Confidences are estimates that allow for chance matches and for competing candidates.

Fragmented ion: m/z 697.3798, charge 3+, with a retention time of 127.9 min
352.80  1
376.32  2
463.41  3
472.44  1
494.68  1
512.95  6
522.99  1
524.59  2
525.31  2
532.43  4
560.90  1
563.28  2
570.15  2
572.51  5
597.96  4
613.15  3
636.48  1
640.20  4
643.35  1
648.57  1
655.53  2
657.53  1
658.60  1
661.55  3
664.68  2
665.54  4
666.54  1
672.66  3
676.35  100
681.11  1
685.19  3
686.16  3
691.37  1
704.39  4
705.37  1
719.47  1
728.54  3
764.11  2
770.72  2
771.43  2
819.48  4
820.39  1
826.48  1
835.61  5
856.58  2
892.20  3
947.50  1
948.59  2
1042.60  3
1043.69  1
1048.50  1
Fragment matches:
- y(4), 704.39
- y(5) +D, 819.48
- b(9), 1042.60
- b(10)^2+ +T, 572.51
- b(8)-H2O^2+, 463.41
- b(9)-H2O^2+, 512.95
- y(4) 13C, 705.37
- y(5) 13C, 820.39
- b(9) 13C, 1043.69
Sequences that fit:
1. (tmt)-AQGSVALSVTQDPAC(cam)K(tmt) (confidence 90%)
PTMs: a TMT 6/10/11-plex tag on the N-terminus, carbamidomethylation on C15 and a TMT 6/10/11-plex tag on K16
Monoisotopic mass: 2089.1243 Da
Mass error: -3.2 ppm
Matched intensity: 13%
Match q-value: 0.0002
Protein: 3-hydroxyanthranilate 3,4-dioxygenase (Haao, P46953)
Position in protein: 267-282
Species: Rattus norvegicus
Neutral mass: 2089.118 Da

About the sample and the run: The material is from Rattus norvegicus. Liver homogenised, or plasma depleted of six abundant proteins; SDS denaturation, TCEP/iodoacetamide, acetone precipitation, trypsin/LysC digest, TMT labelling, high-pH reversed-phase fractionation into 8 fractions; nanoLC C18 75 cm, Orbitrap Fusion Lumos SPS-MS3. The sample: strain: Han Wistar (RjHan:WI); time: 12 weeks on diet; diet: CDAA and CSAA animals mixed in one TMT plex. Digested with trypsin. How were the spectra acquired? On Orbitrap Fusion Lumos, using CID. Fragment tolerance: 0.5 m/z.